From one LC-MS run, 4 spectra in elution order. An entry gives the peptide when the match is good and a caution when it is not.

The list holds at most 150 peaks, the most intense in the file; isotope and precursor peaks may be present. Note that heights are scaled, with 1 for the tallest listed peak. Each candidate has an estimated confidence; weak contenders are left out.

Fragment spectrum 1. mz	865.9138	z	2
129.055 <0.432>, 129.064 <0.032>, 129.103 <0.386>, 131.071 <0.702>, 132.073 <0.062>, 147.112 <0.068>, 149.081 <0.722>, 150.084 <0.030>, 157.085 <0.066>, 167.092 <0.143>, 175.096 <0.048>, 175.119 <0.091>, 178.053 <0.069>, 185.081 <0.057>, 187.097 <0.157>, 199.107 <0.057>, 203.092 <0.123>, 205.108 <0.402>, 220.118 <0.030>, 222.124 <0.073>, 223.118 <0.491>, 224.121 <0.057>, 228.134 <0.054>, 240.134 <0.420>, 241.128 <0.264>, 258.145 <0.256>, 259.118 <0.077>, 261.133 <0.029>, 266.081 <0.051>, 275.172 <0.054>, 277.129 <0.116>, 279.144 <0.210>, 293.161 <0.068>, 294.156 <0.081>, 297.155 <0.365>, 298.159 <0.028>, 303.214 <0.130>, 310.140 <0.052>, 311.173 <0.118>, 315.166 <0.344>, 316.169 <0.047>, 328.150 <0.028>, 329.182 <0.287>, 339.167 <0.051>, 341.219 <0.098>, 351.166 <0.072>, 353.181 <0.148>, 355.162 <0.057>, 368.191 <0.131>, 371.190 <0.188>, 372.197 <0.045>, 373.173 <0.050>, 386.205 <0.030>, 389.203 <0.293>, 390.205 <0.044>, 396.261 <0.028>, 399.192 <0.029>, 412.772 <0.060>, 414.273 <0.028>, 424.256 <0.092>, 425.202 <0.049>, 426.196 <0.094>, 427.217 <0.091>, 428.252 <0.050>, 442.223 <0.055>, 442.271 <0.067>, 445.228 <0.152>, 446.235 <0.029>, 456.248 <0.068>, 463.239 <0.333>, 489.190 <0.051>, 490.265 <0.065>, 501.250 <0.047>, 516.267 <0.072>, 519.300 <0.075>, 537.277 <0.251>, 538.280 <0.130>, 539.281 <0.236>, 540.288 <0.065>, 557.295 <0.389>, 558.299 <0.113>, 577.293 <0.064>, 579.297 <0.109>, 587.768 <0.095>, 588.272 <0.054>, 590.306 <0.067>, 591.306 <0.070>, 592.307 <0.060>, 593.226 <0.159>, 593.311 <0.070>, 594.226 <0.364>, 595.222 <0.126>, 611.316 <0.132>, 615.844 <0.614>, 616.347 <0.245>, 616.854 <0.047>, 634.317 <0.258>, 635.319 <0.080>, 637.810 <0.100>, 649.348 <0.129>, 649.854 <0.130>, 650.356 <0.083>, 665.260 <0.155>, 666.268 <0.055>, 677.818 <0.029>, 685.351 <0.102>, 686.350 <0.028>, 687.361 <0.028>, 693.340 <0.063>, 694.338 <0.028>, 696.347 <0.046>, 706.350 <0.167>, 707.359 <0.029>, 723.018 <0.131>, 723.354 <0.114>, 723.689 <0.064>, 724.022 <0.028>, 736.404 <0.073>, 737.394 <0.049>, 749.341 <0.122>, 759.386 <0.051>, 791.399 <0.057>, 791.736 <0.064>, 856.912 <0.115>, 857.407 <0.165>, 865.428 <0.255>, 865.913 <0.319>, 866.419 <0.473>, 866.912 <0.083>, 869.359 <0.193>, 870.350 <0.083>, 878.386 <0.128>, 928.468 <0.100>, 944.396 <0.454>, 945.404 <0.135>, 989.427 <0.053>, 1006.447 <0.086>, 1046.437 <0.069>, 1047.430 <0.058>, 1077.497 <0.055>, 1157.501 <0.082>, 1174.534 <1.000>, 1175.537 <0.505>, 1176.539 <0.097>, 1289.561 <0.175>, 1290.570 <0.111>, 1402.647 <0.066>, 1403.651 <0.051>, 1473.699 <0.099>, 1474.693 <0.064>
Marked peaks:
147.112 → y1
275.172 → y2
490.265 → y4
577.293 → y5
634.317 → y6
749.341 → y7
878.386 → y8
1006.447 → y9
1174.534 → y11
587.768 → y11^2+
1289.561 → y12
1402.647 → y13
1473.699 → y14
258.145 → b2
329.182 → b3
442.271 → b4
557.295 → b5
129.103 → y1-H2O
386.205 → y3-NH3
989.427 → y9-NH3
1157.501 → y11-NH3
240.134 → b2-H2O
311.173 → b3-H2O
424.256 → b4-H2O
539.281 → b5-H2O
414.273 → a4
856.912 → precursor-H2O^2+
857.407 → precursor-NH3^2+
865.913 → precursor^2+
297.155 → int. PAQ
426.196 → int. PAQE
428.252 → int. KALD
298.159 → int. PAQ isotope
540.288 → b5-H2O isotope
558.299 → b5 isotope
588.272 → y11^2+ isotope
635.319 → y6 isotope
866.419 → precursor^2+ isotope
1175.537 → y11 isotope
1176.539 → y11 2nd isotope
1290.570 → y12 isotope
1403.651 → y13 isotope
1474.693 → y14 isotope
Candidates:
  EKALDPAQEN[+0.9840]GSSQQK: confident, 99%
Taxon: Mus musculus

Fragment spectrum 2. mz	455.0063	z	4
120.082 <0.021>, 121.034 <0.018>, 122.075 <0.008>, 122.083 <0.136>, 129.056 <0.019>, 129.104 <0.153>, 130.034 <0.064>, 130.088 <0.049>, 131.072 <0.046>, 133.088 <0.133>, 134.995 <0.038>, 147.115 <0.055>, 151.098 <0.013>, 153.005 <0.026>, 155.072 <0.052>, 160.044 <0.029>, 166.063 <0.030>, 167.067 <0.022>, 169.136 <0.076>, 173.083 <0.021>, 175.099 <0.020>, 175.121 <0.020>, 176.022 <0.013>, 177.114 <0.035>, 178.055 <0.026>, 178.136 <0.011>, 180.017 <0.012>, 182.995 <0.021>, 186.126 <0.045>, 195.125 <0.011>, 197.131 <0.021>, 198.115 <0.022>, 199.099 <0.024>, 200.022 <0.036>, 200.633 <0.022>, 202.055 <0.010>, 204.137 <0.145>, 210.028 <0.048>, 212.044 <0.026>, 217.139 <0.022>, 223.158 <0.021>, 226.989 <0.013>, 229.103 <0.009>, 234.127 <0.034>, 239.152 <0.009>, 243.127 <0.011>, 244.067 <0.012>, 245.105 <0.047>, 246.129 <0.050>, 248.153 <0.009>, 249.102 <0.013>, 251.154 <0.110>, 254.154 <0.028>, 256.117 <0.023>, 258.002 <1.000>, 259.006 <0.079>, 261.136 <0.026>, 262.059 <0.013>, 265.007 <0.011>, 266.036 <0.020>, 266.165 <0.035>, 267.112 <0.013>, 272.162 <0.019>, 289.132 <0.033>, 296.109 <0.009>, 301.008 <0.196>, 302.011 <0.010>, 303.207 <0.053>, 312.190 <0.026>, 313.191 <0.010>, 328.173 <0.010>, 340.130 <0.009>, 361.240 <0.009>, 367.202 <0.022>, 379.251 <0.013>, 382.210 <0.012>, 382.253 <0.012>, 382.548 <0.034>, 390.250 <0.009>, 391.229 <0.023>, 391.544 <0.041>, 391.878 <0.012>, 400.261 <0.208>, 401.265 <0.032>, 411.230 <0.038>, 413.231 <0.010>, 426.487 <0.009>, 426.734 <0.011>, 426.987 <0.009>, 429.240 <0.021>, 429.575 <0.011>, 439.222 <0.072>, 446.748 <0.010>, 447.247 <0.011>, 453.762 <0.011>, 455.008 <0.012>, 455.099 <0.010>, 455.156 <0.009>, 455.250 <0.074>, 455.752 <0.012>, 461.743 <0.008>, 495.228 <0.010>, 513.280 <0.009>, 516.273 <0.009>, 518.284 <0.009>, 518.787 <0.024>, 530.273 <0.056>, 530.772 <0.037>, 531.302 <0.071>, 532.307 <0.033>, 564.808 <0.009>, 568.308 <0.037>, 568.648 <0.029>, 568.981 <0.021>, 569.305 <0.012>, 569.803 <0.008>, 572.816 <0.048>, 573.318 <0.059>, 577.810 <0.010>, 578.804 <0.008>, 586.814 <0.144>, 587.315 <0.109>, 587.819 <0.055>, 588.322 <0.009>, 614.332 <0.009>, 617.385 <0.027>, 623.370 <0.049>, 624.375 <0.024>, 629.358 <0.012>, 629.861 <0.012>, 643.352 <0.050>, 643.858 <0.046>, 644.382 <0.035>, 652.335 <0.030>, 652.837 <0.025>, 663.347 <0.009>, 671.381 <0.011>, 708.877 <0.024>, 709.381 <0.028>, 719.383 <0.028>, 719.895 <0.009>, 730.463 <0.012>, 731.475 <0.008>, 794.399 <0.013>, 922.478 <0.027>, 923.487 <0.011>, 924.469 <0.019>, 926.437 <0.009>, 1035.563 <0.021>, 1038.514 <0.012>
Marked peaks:
147.115 → y1
204.137 → y2
303.207 → y3
400.261 → y4
200.633 → y4^2+
531.302 → y5
644.382 → y6
391.229 → y7^2+
719.383 → y13^2+
568.308 → y15^3+
426.487 → y15^4+
251.154 → b2
379.251 → b3
1035.563 → b9
518.284 → b9^2+
586.814 → b10^2+
391.544 → b10^3+
643.352 → b11^2+
429.240 → b11^3+
708.877 → b12^2+
129.104 → y1-H2O
130.088 → y1-NH3
186.126 → y2-H2O
446.748 → y8-H2O^2+
361.240 → b3-H2O
577.810 → b10-H2O^2+
223.158 → a2
254.154 → int. PVG
328.173 → int. MPV
495.228 → int. LDEH
391.878 → b10^3+ isotope
401.265 → y4 isotope
426.734 → y15^4+ isotope
426.987 → y15^4+ 2nd isotope
429.575 → b11^3+ isotope
447.247 → y8-H2O^2+ isotope
518.787 → b9^2+ isotope
532.307 → y5 isotope
568.648 → y15^3+ isotope
568.981 → y15^3+ 2nd isotope
587.315 → b10^2+ isotope
587.819 → b10^2+ 2nd isotope
588.322 → b10^2+ 3rd isotope
643.858 → b11^2+ isotope
709.381 → b12^2+ isotope
Candidates:
  LHKIGELDEHLMPVGK picked at isotope +1: probable, 90%
Taxon: Mus musculus

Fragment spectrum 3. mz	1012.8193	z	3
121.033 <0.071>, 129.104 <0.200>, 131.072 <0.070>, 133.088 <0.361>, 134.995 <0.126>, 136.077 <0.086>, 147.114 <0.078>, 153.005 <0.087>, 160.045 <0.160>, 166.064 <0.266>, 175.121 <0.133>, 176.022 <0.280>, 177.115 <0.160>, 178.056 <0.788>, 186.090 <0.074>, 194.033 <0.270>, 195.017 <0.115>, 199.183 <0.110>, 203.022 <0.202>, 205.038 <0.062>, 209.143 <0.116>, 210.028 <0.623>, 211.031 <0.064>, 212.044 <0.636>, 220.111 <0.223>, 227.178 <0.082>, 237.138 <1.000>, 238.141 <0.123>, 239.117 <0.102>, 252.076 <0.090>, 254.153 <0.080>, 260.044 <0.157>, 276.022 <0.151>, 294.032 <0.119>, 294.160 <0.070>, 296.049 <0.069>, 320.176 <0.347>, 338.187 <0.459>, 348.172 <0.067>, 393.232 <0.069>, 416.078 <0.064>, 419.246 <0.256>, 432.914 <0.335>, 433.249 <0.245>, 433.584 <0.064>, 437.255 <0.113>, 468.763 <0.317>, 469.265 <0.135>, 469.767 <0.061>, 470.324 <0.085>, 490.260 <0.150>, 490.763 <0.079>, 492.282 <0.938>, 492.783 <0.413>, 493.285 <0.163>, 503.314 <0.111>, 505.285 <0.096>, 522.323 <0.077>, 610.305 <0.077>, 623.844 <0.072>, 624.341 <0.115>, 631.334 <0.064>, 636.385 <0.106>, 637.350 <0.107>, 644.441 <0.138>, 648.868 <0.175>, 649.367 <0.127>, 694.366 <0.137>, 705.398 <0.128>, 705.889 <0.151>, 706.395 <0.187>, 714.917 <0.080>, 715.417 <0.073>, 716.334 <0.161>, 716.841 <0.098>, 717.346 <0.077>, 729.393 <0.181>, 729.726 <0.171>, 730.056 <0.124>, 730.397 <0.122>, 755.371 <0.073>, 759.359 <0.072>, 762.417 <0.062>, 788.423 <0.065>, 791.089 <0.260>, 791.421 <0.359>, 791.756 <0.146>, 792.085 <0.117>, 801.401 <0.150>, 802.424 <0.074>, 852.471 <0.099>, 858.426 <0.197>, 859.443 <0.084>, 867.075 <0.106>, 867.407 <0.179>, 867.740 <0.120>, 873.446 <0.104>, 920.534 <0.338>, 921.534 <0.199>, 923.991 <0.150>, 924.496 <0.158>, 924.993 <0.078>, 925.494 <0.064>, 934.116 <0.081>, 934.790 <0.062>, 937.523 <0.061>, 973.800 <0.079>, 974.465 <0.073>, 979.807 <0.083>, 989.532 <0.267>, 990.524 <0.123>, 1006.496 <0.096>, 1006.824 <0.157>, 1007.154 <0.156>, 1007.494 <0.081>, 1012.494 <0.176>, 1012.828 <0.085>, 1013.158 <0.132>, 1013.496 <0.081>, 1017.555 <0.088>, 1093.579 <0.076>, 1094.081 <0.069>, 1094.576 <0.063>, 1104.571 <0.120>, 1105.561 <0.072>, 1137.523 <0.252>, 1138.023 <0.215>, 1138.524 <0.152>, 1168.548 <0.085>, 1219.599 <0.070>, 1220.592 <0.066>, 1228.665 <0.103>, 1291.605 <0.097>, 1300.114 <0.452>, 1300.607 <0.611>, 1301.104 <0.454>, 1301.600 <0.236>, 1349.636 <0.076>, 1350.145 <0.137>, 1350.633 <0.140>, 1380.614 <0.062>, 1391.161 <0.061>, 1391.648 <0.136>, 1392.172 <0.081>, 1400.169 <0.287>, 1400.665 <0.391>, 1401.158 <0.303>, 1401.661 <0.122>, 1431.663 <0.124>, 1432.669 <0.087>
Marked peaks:
175.121 → y1
505.285 → y5
705.398 → y7
852.471 → y8
989.532 → y9
1219.599 → y11
610.305 → y11^2+
1431.663 → y13
716.334 → y13^2+
1137.523 → y21^2+
1300.114 → y24^2+
1349.636 → y25^2+
1400.169 → y26^2+
237.138 → b2
338.187 → b3
437.255 → b4
762.417 → b7
1104.571 → b10
1291.605 → y24-NH3^2+
1391.161 → y26-H2O^2+
1391.648 → y26-NH3^2+
320.176 → b3-H2O
419.246 → b4-H2O
209.143 → a2
1006.496 → precursor-H2O^3+
238.141 → b2 isotope
706.395 → y7 isotope
716.841 → y13^2+ isotope
717.346 → y13^2+ 2nd isotope
1006.824 → precursor-H2O^3+ isotope
1007.154 → precursor-H2O^3+ 2nd isotope
1007.494 → precursor-H2O^3+ 3rd isotope
1138.023 → y21^2+ isotope
1138.524 → y21^2+ 2nd isotope
1220.592 → y11 isotope
1300.607 → y24^2+ isotope
1301.104 → y24^2+ 2nd isotope
1301.600 → y24^2+ 3rd isotope
1350.145 → y25^2+ isotope
1400.665 → y26^2+ isotope
1401.158 → y26^2+ 2nd isotope
1401.661 → y26^2+ 3rd isotope
1432.669 → y13 isotope
Candidates:
  VHTVPLDARDGNEAEPDDDHFSIGVSSR picked at isotope +1: probable, 90%
Taxon: Mus musculus

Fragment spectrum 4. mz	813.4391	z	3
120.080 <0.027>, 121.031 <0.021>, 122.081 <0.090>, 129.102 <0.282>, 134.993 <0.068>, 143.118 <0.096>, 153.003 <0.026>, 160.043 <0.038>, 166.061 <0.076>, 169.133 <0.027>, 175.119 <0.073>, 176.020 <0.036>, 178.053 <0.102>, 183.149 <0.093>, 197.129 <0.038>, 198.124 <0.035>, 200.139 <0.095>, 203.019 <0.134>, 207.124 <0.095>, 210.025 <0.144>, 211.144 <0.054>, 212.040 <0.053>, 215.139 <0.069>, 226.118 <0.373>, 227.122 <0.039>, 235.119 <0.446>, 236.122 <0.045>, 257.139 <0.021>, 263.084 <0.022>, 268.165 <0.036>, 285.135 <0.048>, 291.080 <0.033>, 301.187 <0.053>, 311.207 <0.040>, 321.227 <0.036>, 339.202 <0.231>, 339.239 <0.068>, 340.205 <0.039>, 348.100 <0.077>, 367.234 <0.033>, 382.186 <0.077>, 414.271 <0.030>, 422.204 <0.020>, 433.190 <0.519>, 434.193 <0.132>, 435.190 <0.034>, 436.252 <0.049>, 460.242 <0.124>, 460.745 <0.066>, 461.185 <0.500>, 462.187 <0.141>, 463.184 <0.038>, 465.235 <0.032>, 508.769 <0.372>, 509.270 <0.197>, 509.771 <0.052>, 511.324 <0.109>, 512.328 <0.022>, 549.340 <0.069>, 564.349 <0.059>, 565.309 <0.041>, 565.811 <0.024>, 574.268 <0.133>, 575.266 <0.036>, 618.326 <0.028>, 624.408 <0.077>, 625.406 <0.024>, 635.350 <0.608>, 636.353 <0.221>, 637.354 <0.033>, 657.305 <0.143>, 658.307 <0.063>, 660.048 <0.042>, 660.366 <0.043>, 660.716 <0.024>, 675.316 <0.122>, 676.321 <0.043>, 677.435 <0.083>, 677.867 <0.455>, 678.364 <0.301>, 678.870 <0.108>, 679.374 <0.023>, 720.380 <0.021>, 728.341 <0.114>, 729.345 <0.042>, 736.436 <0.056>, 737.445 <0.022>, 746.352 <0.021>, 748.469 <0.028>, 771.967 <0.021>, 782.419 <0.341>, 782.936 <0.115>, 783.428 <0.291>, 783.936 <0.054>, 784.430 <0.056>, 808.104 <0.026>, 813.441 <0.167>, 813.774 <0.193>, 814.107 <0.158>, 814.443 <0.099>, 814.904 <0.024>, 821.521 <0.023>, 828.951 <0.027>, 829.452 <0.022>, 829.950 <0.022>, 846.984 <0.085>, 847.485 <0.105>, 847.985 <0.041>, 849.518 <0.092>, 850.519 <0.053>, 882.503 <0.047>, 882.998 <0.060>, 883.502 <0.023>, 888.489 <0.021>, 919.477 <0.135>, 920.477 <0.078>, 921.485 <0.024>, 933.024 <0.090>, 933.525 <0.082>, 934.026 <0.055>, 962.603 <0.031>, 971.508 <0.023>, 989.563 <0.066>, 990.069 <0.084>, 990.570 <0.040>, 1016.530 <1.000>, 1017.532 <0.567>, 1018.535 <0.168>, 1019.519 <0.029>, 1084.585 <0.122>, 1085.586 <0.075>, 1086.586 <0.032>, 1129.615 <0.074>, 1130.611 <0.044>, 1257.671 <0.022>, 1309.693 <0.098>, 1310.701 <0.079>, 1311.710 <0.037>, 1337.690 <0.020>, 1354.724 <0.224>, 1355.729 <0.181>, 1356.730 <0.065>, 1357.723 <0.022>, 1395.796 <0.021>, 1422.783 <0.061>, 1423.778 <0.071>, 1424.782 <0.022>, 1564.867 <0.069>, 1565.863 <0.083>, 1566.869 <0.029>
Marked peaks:
175.119 → y1
635.350 → y5
782.419 → y6
919.477 → y7
460.242 → y7^2+
1016.530 → y8
508.769 → y8^2+
1129.615 → y9
565.309 → y9^2+
1257.671 → y10
1354.724 → y11
677.867 → y11^2+
1564.867 → y13
782.936 → y13^2+
846.984 → y14^2+
882.503 → y15^2+
933.024 → y16^2+
989.563 → y17^2+
291.080 → b2
348.100 → b3
461.185 → b4
574.268 → b5
675.316 → b6
746.352 → b7
971.508 → b9
1084.585 → b10
1309.693 → b12
1422.783 → b13
828.951 → b15^2+
422.204 → y3-NH3
618.326 → y5-NH3
1337.690 → y11-NH3
657.305 → b6-H2O
728.341 → b7-H2O
263.084 → a2
433.190 → a4
813.441 → precursor^3+
169.133 → int. PV-CO
183.149 → int. PI-CO
197.129 → int. PV
198.124 → int. PQ-CO
200.139 → int. AK
207.124 → int. PH-CO
211.144 → int. PI
215.139 → int. LT
226.118 → int. PQ
235.119 → int. PH
257.139 → int. HF-CO
285.135 → int. HF
301.187 → int. TAK
339.202 → int. IPQ
339.239 → int. KPI
382.186 → int. PHF
414.271 → int. LTAK
436.252 → int. PIPQ
549.340 → int. PIPQI
720.380 → int. PQIPHF
120.080 → Imm-F
227.122 → int. PQ isotope
236.122 → int. PH isotope
340.205 → int. IPQ isotope
434.193 → a4 isotope
460.745 → y7^2+ isotope
462.187 → b4 isotope
509.270 → y8^2+ isotope
509.771 → y8^2+ 2nd isotope
565.811 → y9^2+ isotope
575.266 → b5 isotope
636.353 → y5 isotope
637.354 → y5 2nd isotope
658.307 → b6-H2O isotope
676.321 → b6 isotope
678.364 → y11^2+ isotope
678.870 → y11^2+ 2nd isotope
679.374 → y11^2+ 3rd isotope
729.345 → b7-H2O isotope
783.428 → y6 isotope
784.430 → y6 2nd isotope
813.774 → precursor^3+ isotope
814.107 → precursor^3+ 2nd isotope
814.443 → precursor^3+ 3rd isotope
829.452 → b15^2+ isotope
829.950 → b15^2+ 2nd isotope
847.485 → y14^2+ isotope
847.985 → y14^2+ 2nd isotope
882.998 → y15^2+ isotope
883.502 → y15^2+ 2nd isotope
920.477 → y7 isotope
921.485 → y7 2nd isotope
933.525 → y16^2+ isotope
934.026 → y16^2+ 2nd isotope
990.069 → y17^2+ isotope
990.570 → y17^2+ 2nd isotope
1017.532 → y8 isotope
1018.535 → y8 2nd isotope
1085.586 → b10 isotope
1086.586 → b10 2nd isotope
1130.611 → y9 isotope
1310.701 → b12 isotope
1311.710 → b12 2nd isotope
1355.729 → y11 isotope
1356.730 → y11 2nd isotope
1357.723 → y11 3rd isotope
1423.778 → b13 isotope
1424.782 → b13 2nd isotope
1565.863 → y13 isotope
1566.869 → y13 2nd isotope
Candidates:
  C[+39.9949]FGILTAKPIPQIPHFPVYTR: likely, 75%

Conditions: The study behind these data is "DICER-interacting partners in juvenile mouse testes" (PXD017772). The sample was obtained from Mus musculus. Anti-DICER or rabbit IgG immunoprecipitation from 17–18 dpp testis lysate, on-bead trypsin digestion; Easy-nLC1200 C18 nanoLC, 30 min gradient, Q Exactive HF-X data-dependent HCD top10; Mascot/Proteome Discoverer search. Sample details: material: testis lysate; time: 17-18 days postpartum; treatment: anti-DICER immunoprecipitation; extract: immunoprecipitate, on-bead trypsin digest. For digestion, trypsin was used. Tandem mass spectra were obtained on Q Exactive HF-X by means of HCD fragmentation.